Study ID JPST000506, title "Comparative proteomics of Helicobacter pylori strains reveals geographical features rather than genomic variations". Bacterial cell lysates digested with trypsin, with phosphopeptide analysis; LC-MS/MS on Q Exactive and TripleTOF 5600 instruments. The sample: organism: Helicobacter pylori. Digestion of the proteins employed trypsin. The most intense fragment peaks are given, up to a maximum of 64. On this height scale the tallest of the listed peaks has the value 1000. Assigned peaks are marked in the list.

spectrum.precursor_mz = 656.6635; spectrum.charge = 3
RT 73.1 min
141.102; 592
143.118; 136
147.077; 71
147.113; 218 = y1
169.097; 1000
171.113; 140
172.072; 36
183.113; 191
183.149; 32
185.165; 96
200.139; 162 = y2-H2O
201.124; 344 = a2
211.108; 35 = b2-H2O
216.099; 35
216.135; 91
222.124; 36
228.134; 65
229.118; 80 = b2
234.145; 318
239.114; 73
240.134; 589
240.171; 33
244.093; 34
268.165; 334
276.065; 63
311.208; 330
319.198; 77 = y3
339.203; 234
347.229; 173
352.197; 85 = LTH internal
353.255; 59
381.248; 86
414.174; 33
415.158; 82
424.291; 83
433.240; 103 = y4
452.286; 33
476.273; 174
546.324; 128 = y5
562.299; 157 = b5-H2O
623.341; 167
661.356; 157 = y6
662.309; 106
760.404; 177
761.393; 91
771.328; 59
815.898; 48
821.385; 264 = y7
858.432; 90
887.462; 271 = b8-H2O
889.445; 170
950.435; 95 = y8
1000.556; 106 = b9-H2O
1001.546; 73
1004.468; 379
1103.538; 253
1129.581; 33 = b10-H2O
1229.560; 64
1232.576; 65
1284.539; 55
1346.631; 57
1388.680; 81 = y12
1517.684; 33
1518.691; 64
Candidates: {"EVLTHPIDLEC(+57.02)DLNTAK": "99%"}
Mods: carbamidomethylation on C11 | Chemical formula: C84H138N22O30S | Theoretical neutral mass: 1966.9670 Da | Bonds covered: 9 of 16 | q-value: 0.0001 | Protein: L-seryl-tRNA(Sec) selenium transferase (selA, O26043) | Position in protein: 51-67 | Organism: Helicobacter pylori | Order taken from the database: E1-V2, L3-H5, P6-L9, T15-A16
Probably mixed in: APAVLGNNEVDEHFELSK (3+, m/z 656.99): b2 169.097, y2 234.145, b3 240.134, b4 339.203, y3 347.229, b5 452.286, y4 476.273, y5 623.341, y6 760.404, y7 889.445, y8 1004.468, y9 1103.538, y10 1232.576, b13 1346.631, y13 1517.684